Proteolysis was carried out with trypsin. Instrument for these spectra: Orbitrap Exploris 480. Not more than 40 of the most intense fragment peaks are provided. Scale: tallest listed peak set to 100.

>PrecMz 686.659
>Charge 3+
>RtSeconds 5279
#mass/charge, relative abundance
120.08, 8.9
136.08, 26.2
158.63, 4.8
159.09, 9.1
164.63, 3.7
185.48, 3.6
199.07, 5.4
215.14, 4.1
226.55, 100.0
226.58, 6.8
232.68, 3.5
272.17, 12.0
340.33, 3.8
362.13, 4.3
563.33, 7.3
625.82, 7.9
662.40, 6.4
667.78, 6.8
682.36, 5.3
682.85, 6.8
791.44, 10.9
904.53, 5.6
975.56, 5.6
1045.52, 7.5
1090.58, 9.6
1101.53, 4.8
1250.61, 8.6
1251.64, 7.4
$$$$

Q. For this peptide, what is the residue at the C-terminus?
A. That is arginine (R).

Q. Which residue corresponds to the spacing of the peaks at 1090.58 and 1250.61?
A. It works out to 160.03, which fits cysteine (C) with carbamidomethylation (residue mass 160.03).

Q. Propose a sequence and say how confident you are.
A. ESYEWLC[Carbamidomethyl]DALEVYKPR
How sure: 99%

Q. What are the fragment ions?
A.
136.08	imm Y
272.17	y2
791.44	y6
1090.58	y9
159.09	imm W
1250.61	y10
625.82	y10²⁺
563.33	y4
662.40	y5
904.53	y7
975.56	y8
199.07	b2-H2O
682.36	y11²⁺
362.13	b3-H2O

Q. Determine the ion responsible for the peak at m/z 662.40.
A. m/z 662.40: y5, the last 5 residues (VYKPR), charge 1+.

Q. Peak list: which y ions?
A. y2, y4, y5, y6, y7, y8, y9, y10 and y11.

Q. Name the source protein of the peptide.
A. glutamine--tRNA ligase (DAEQUDRAFT_749292, A0A165SV77, Daedalea quercina), residues 465 to 480; the same sequence is also encoded elsewhere (other genes: 1).